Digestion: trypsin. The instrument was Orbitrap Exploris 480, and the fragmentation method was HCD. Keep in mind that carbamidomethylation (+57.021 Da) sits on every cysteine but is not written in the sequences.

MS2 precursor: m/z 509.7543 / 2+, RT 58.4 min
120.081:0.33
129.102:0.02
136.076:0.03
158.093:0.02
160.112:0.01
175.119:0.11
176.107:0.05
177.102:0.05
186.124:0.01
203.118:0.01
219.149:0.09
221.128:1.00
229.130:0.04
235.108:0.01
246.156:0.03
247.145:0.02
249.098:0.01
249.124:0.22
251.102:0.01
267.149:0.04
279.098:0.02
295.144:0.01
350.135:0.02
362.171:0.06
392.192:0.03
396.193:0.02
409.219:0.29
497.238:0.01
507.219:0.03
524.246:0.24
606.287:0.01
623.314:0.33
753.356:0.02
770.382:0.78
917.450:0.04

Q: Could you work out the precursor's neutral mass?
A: A neutral mass of 1017.494 Da follows from (m/z − 1.00728) × 2.

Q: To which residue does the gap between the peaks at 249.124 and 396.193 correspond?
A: Here the gap is 147.069, a match for phenylalanine (F) with its residue mass of 147.068.

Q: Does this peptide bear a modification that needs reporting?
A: No modification to report.

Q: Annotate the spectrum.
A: 120.08 F immonium, 136.08 Y immonium, 158.09 y1-NH3, 175.12 y1, 219.15 int. FV-CO, 221.13 a2, 229.13 y2-NH3, 235.11 int. YA, 246.16 y2, 247.15 int. FV, 249.12 b2, 251.10 int. DY-CO, 267.15 int. FF-CO, 279.10 int. DY, 295.14 int. FF, 350.14 int. DYA, 362.17 int. FVD, 392.19 y3-NH3, 396.19 b3, 409.22 y3, 507.22 y4-NH3, 524.25 y4, 606.29 y5-NH3, 623.31 y5, 753.36 y6-NH3, 770.38 y6, 917.45 y7

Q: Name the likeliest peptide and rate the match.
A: TFFVDYAR
Chance of being right: 0.99

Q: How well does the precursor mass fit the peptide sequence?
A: Using the theoretical m/z of 509.7533, one obtains an error of +2.0 ppm.

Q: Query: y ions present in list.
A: y1, y2, y3, y4, y5, y6 and y7.

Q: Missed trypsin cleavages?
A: There are none.

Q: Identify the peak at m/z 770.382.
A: The signal at m/z 770.382 is annotated y6: the last 6 residues (FVDYAR), charge 1+.